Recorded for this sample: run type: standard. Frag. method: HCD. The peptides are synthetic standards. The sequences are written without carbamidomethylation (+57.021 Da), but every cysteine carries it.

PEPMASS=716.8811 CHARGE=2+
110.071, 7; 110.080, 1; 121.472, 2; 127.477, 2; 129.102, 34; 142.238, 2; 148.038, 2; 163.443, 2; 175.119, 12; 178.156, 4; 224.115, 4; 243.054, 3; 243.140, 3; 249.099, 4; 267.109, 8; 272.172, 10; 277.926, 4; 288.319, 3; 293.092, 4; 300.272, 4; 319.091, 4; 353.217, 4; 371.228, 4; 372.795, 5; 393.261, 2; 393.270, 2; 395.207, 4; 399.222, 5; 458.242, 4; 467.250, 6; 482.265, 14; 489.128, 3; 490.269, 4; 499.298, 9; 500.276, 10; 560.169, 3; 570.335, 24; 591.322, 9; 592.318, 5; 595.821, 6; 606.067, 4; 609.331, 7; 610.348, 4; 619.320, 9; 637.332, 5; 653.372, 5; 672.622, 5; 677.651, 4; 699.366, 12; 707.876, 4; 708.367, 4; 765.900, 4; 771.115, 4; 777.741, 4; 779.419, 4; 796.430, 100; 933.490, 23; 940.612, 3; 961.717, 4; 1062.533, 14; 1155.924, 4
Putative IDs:
1) ELKEHPEAPVQR [99%]
Modifications: none
Chemical formula: C62H101N19O20
Precursor mass error: +0.4 ppm
Bonds covered: 7 of 11
Measured neutral mass: 1431.748 Da
Order not fixed by the main ion series: E1-L2, P6-E7, P9-Q11
Peak identities:
110.071 → H immonium
175.119 → y1
249.099 → int(EH-H2O)
267.109 → int(EH)
353.217 → b3-H2O
371.228 → b3
395.207 → int(KEH)
458.242 → y8-H2O 2+
467.250 → y8 2+
482.265 → b4-H2O
499.298 → y4
500.276 → b4
570.335 → y5
595.821 → y10 2+
609.331 → a5
619.320 → b5-H2O
637.332 → b5
707.876 → p-H2O 2+
708.367 → p-NH3 2+
796.430 → y7
933.490 → y8
1062.533 → y9